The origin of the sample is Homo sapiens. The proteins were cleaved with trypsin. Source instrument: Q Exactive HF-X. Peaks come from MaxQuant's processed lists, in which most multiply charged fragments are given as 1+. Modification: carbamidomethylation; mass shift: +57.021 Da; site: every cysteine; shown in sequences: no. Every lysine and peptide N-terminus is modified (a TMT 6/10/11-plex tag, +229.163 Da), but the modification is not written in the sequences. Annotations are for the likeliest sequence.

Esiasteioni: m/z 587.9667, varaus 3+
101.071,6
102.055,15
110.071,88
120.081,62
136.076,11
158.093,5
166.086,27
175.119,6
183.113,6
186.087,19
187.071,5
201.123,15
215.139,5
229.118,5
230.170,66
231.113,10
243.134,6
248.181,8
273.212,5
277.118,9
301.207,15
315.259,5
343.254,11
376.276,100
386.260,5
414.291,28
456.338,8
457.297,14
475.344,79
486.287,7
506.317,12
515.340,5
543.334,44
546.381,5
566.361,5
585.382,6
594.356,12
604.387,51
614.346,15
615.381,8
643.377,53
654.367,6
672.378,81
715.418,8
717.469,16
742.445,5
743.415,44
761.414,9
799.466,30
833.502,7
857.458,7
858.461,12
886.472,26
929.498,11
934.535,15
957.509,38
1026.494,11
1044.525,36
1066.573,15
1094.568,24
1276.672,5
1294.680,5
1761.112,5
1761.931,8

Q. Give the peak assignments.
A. y1 +F = 166.086; b1 +L = 343.254; b2 +L = 456.338; b3 +E = 585.382; b6 +GED = 886.472; b7 +A = 957.509; b8 +H = 1094.568; b10 +LS = 1294.680; y2-NH3 = 277.118; b10-H2O = 1276.672; a1 = 315.259; a8 = 1066.573; imm Q = 101.071; imm E = 102.055; imm H = 110.071; imm F = 120.081; tag ion = 230.170

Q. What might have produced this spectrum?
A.
* LLEGEDAHLSSSQF	secure

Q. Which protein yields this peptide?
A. Keratin, type I cytoskeletal 14 (KRT14, P02533), residues 418 to 431.

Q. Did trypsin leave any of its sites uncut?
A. There are none.

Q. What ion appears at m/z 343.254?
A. At m/z 343.254 the ion is b1, which denotes the first residue (L), charge 1+.

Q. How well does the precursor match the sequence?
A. The mass error is -0.1 ppm, as the calculated m/z is 587.9667.